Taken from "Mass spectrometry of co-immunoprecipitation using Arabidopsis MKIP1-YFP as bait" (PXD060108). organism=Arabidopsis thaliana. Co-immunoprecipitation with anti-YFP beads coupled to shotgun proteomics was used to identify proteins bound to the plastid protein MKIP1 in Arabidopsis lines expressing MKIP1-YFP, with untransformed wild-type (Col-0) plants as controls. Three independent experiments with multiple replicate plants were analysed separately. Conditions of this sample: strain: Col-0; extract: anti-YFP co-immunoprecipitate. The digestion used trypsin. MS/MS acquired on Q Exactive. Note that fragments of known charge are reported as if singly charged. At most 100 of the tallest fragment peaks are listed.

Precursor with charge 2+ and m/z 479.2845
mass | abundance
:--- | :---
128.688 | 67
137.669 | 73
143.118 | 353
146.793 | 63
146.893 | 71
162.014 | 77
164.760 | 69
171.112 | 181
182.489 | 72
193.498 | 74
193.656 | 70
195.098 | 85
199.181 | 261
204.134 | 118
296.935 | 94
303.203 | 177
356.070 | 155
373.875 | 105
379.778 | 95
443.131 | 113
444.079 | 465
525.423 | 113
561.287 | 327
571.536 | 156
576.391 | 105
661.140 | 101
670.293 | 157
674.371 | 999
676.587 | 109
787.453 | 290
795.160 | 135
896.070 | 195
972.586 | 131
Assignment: GLLLEEVGK (0.99)
Monoisotopic mass: 956.5542 Da
Precursor mass error: +0.2 ppm
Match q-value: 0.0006
Neutral mass: 956.554 Da
Ions assigned: 674.371 is y6, 143.118 is a2, 561.287 is y5, 787.453 is y7, 171.112 is b2, 303.203 is y3, 204.134 is y2